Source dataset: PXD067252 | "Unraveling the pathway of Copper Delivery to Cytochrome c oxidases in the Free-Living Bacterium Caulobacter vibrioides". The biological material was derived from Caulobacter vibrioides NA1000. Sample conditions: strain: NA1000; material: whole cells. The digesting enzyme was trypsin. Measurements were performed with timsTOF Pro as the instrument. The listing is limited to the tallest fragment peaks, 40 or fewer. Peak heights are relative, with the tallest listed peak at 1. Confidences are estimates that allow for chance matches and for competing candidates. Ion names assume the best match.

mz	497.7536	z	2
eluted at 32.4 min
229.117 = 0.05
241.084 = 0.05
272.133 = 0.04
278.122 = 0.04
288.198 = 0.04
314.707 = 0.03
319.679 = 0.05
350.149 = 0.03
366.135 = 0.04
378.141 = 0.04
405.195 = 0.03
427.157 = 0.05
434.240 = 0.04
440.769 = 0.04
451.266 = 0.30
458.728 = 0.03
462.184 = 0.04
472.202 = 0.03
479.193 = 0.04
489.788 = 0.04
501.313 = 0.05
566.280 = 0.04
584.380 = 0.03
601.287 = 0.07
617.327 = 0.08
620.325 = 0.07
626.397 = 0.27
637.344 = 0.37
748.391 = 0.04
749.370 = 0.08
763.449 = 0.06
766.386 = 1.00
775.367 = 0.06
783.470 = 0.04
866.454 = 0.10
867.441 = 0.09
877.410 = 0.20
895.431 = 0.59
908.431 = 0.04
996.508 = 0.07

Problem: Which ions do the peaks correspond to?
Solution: 288.198: y(2)+ +IR; 451.266: y(3)+ +Y; 637.344: y(4)+ +W; 766.386: y(5)+ +E; 895.431: y(6)+ +E; 229.117: b(2)+ +VE; 434.240: y(3)-NH3+; 620.325: y(4)-NH3+; 749.370: y(5)-NH3+; 877.410: y(6)-H2O+; 350.149: int. WY; 479.193: int. EWY

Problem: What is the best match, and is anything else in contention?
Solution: VEEWYIR [confident]

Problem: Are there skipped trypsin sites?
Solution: Count: 0.

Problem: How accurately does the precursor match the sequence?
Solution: Theoretical m/z = 497.7533, thus error = +0.7 ppm.